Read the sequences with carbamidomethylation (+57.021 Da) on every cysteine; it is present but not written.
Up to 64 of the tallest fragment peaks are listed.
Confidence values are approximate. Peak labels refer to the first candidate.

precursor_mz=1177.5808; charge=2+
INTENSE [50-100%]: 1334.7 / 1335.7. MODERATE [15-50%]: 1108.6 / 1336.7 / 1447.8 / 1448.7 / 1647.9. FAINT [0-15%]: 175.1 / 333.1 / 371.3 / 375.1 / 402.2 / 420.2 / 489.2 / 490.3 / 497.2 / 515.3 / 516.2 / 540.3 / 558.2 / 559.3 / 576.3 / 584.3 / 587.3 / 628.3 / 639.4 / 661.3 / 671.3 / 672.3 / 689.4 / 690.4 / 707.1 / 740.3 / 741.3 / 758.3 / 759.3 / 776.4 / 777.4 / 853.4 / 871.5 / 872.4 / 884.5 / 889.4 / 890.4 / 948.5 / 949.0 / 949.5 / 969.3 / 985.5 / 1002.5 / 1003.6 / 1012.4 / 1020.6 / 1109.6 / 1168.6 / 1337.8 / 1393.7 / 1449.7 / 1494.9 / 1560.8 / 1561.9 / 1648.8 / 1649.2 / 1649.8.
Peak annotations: y_1 +R at 175.1, y_3 +PV at 371.3, y_9 at 1108.6, y_11 +PE at 1334.7, y_12 +I at 1447.8, y_13 +I at 1560.8, y_14 +S at 1647.9, b_3 +NSM at 333.1, b_4 +S at 420.2, b_10 at 1020.6, b_4-H2O at 402.2, b_5-H2O at 489.2, b_6-H2O at 576.3, b_7-H2O at 689.4, b_8-H2O at 776.4, b_9-H2O at 889.4, b_10-H2O at 1002.5, b_10-NH3 at 1003.6, precursor-H2O^2 at 1168.6, y_9 isotope at 1109.6, y_11 isotope at 1335.7, y_12 isotope at 1448.7, y_14 isotope at 1648.8
First choice: NSMSSSISIIPEPSMFFQPVR - 99%
Mods: none | Error: +1.0 ppm | Explained intensity: 64% | Cleavages seen: 9 of 20 | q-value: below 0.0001 | From protein: Uncharacterized protein (Nmar_1158, A9A5P9) | Residues: 186-206 | Organism: Nitrosopumilus maritimus | Order taken from the database: N1-M3, S5-I7, P11-E12, P13-Q18, P19-V20

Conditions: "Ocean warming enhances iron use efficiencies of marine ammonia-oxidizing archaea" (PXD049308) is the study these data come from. Species sampled: Nitrosopumilus maritimus SCM1. Recorded for this sample: strain: SCM1; material: whole cells; medium: trace metal clean medium with 1 mM ammonia. The digestion used trypsin. Spectra were acquired on Orbitrap Fusion. Fragment masses are of low resolution, good to about 0.5 m/z.